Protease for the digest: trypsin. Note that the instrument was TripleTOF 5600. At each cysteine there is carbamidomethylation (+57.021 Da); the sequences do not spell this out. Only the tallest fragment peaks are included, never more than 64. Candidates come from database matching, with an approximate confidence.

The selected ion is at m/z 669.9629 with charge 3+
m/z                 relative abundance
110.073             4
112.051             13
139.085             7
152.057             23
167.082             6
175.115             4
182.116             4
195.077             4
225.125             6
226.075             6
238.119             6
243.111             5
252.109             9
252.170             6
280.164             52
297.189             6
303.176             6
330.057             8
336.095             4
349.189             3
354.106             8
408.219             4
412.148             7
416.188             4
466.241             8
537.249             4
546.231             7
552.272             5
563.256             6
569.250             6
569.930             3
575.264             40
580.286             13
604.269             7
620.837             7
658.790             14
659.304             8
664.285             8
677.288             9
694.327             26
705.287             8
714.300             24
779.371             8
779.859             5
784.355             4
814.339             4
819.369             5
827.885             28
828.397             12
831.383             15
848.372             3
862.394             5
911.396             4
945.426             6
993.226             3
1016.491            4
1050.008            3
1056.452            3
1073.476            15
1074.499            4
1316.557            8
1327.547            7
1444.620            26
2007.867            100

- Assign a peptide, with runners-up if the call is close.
    VSS[+79.9663]PLQNEGANHNNYGAR | 98%

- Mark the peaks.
  immonium H at 110.073, internal GAN at 243.111, y3 at 303.176, b3-H2O at 336.095, b3 at 354.106, y4 at 466.241, y10^2 at 537.249, b5-H2O at 546.231, y5-NH3 at 563.256, y5 at 580.286, y12^2 at 658.790, precursor-NH3^3 at 664.285, y6-NH3 at 677.288, y6 at 694.327, y13-NH3^2 at 714.300, y14^2 at 779.371, y15-NH3^2 at 819.369, y15^2 at 827.885, y7 at 831.383, y16-H3PO4^2 at 862.394, y16^2 at 911.396, y8 at 945.426, y10-NH3 at 1056.452, y10 at 1073.476, y12 at 1316.557, y13 at 1444.620, precursor at 2007.867

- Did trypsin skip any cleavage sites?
  Missed cleavages: none.

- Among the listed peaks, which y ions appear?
  y3, y4, y5, y6, y7, y8, y10, y12, y13, y14, y15 and y16.